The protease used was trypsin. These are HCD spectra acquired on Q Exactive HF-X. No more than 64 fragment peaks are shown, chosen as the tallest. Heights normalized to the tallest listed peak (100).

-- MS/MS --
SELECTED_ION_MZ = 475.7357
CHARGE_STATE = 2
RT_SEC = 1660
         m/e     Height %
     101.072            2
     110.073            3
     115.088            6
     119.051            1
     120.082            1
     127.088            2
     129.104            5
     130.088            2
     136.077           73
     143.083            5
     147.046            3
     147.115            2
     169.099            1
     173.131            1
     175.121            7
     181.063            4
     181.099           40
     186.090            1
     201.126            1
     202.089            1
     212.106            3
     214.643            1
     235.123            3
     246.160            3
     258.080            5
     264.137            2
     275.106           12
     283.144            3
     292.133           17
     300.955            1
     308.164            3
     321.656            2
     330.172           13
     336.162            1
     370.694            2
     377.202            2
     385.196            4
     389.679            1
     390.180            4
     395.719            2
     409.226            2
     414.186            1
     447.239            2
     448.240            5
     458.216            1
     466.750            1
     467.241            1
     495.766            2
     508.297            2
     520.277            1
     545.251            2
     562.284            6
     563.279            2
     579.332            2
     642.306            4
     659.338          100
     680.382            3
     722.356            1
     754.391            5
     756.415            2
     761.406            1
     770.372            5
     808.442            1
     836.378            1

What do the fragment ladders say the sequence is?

The precursor ion (m/z 475.7357, charge 2+) has a neutral mass of 949.457 Da.

Stepping through the y ions from the C-terminus, beginning from water plus a proton (19.018):
y1 175.121: +156.103 = R
y2 246.160: +71.039 = A
y3 377.202: +131.042 = M
y4 448.240: +71.038 = A
y5 562.284: +114.044 = N
y6 659.338: +97.054 = P
Last y ion to MH+: 291.13 = maybe Q + Y; order not shown

The steps fix [gap 291.13]PNAMAR, where a mass stands for residues that they leave open.

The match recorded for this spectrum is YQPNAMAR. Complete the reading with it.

291.13 = YQ (calculated 291.122)
Calculated mass 949.444 Da; observed 949.457 Da.

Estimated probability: 0.99
Annotated peaks:
175.12: y1
246.16: y2
377.20: y3
448.24: y4
562.28: y5
659.34: y6
330.17: y6^2
292.13: b2
545.25: y5-NH3
642.31: y6-NH3
321.66: y6-NH3^2
770.37: y7-NH3
275.11: b2-NH3
264.14: a2
186.09: int. NA
212.11: int. PN
283.14: int. PNA
414.19: int. PNAM
101.07: immonium Q
136.08: immonium Y
Probable co-eluting peptide: AAQTAVAYR (2+), giving b2 143.08, y3 409.23, y4 508.30, y5 579.33, y6 680.38, y7 808.44